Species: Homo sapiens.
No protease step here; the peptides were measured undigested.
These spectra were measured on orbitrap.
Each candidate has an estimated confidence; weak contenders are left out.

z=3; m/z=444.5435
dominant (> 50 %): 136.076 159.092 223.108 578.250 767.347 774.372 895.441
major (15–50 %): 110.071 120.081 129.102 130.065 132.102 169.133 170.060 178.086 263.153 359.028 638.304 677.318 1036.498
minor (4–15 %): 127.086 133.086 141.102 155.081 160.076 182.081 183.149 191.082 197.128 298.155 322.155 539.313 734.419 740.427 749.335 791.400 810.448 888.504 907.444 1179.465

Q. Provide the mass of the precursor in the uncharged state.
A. From (m/z − 1.00728) × 3 we get 1330.609 Da.

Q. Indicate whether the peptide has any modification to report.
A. No, there is none to report.

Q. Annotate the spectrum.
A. 182.081 (y1 +Y), 638.304 (y5), 767.347 (y6 +E), 895.441 (y7 +K), 907.444 (b7), 749.335 (y6-H2O), 223.108 (a2), 136.076 (imm(Y)), 159.092 (imm(W))

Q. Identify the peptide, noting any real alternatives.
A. SYWKEGRWGY
Assignment confidence: 0.99

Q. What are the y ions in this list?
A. y1, y5, y6 and y7.

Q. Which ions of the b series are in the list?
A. b7.